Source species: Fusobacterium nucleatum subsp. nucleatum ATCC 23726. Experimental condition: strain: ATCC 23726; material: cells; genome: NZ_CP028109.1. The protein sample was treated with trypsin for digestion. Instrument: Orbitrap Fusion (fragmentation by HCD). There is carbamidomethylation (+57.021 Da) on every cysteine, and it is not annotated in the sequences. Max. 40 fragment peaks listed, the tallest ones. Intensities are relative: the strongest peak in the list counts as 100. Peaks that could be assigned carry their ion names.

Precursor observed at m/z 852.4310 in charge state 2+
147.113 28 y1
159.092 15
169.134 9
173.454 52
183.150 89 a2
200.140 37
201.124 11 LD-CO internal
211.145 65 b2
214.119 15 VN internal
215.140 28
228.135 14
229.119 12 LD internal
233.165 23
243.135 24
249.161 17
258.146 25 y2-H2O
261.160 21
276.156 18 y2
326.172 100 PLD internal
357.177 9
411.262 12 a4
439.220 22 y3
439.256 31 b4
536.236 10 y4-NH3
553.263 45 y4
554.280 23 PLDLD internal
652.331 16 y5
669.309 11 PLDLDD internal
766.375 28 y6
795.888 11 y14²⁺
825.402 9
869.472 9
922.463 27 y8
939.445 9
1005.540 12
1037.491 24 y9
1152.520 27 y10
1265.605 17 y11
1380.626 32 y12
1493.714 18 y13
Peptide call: IPLDLDDGVNVNYEK (99%)
Formula: C75H118N18O27; Precursor mass error: +3.6 ppm; Share of listed intensity explained: 71%; Backbone bonds with an ion: 13 of 14; Protein: site-specific DNA-methyltransferase (adenine-specific) (HMPREF0397_1331, D5RDP6); Organism: Fusobacterium nucleatum; Measured neutral mass: 1702.847 Da